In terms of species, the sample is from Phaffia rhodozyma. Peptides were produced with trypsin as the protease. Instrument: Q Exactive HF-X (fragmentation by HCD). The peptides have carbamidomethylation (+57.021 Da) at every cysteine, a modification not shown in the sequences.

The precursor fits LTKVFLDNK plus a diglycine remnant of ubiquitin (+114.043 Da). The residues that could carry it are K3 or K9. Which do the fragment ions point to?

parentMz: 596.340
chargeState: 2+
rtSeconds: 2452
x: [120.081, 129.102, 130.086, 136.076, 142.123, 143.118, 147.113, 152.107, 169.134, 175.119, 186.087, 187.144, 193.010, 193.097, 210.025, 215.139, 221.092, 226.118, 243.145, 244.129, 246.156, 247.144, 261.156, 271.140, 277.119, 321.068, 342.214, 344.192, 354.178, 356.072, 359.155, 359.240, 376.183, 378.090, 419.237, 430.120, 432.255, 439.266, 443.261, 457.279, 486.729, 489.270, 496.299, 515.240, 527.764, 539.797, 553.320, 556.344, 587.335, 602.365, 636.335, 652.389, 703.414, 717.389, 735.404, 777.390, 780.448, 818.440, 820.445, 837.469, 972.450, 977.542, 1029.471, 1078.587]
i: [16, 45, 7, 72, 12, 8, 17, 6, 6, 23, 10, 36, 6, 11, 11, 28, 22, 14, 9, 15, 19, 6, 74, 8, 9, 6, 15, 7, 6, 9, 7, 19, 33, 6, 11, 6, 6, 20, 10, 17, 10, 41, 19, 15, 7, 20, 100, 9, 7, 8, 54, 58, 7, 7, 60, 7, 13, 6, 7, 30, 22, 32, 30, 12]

Ion(s) y3 at 376.183, y5 at 636.335 and y6 at 735.404: match for K3, no match for K9. Modification site K3, peptide LTK(+114.04)VFLDNK.

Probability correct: 99%
Peaks accounted for: y1 +K (147.113); y2 +N (261.156); y3 +D (376.183); y4 +L (489.270); y5 +F (636.335); y6 +V (735.404); y7 +K(+114.04) (977.542); y8 +T (1078.587); y8 2+ (539.797); b2 +LT (215.139); b3 +K(+114.04) (457.279); b4 +V (556.344); b5 +F (703.414); y1-H2O (129.102); y1-NH3 (130.086); y2-H2O (243.145); y2-NH3 (244.129); y3-NH3 (359.155); y6-H2O (717.389); b3-H2O (439.266); a2 (187.144); p-H2O 2+ (587.335); internal-VF (247.144); internal-K(+114.04)V (342.214); internal-TK(+114.04) (344.192); internal-TK(+114.04)V (443.261); internal-K(+114.04)VFL (602.365); imm(F) (120.081)